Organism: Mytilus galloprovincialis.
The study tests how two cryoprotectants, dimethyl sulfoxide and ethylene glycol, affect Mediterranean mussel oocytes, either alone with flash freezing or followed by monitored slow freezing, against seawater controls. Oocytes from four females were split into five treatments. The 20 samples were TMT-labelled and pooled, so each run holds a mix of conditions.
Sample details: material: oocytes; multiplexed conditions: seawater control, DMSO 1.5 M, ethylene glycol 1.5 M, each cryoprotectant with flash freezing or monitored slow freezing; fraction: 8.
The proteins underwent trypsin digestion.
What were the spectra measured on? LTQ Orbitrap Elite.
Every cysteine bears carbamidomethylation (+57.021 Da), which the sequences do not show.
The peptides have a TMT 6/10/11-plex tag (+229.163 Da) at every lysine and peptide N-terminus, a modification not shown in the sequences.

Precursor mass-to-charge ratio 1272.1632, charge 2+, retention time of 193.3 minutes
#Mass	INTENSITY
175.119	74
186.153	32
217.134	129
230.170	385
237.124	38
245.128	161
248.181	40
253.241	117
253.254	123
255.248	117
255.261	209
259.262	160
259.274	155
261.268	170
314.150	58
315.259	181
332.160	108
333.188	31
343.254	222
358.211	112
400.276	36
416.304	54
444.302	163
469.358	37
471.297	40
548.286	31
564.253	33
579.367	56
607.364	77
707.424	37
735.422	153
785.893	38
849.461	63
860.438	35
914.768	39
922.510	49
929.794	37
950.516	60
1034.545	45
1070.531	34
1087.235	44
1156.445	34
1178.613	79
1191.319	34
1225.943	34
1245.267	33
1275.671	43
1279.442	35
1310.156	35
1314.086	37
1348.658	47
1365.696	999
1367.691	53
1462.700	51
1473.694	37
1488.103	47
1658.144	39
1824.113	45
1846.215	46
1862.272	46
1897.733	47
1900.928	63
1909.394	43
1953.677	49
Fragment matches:
- y1, 175.12
- int. PF-28, 217.13
- intact tag, 230.17
- int. PF, 245.13
- int. PFS-18, 314.15
- a1, 315.26
- int. PFS, 332.16
- y3, 333.19
- b1, 343.25
- int. PFL, 358.21
- a2, 416.30
- b2, 444.30
- int. PFLL, 471.30
- y5, 564.25
- a3, 579.37
- b3, 607.36
- a4, 707.42
- b4, 735.42
- b5, 849.46
- b6, 950.52
- y9, 1034.55
- b8, 1178.61
- b9, 1275.67
- y12-17, 1348.66
- y12, 1365.70
- y13-18, 1462.70
Interpretation: LTYQNTLDPFSPFLLCASAR, confident
Chemical formula: C113[13C]4H180N27[15N]O33S
Theoretical neutral mass: 2542.3093 Da
Explained intensity: 60%
Backbone bonds with an ion: 12 of 19
Protein's organism: Mytilus galloprovincialis
Observed mass: 2542.312 Da